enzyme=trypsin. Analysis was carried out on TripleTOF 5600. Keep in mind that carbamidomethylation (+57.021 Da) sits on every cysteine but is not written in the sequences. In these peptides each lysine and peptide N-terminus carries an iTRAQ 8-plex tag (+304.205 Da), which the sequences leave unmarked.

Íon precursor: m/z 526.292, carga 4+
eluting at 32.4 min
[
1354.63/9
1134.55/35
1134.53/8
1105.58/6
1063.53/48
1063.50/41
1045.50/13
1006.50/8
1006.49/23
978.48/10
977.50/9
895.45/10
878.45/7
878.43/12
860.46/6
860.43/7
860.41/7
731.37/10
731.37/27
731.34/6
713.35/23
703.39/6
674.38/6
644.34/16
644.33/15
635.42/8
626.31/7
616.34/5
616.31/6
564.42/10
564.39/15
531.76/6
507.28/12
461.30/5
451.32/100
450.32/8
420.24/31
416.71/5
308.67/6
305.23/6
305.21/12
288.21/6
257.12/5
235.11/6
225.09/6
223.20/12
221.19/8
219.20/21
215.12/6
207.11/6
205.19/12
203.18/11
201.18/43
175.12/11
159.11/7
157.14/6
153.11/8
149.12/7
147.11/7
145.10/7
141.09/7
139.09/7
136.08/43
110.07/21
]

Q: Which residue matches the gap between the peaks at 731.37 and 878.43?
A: The gap is 147.06, which matches phenylalanine (F), residue mass 147.07.

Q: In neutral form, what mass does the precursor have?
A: It comes to 2101.139 Da, via (m/z − 1.00728) × 4.

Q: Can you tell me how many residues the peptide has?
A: A total of 14 residues.

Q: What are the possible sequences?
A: DSHSFQGAYGLALK
P(correct): 0.99

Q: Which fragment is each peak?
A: 451.32 y1; 564.39 y2; 420.24 b1; 507.28 b2; 644.33 b3; 731.37 b4; 878.43 b5; 1006.49 b6; 1063.50 b7; 1134.55 b8; 1354.63 b10; 626.31 b3-H2O; 713.35 b4-H2O; 860.43 b5-H2O; 1045.50 b7-H2O; 616.34 a3; 257.12 int QGA; 110.07 H immonium; 136.08 Y immonium

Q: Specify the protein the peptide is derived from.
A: Tensin 2 (TNS2, A0ABI8AMF4), residues 1281 to 1294.

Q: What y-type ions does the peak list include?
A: y1 and y2.

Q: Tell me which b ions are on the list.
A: b1, b2, b3, b4, b5, b6, b7, b8 and b10.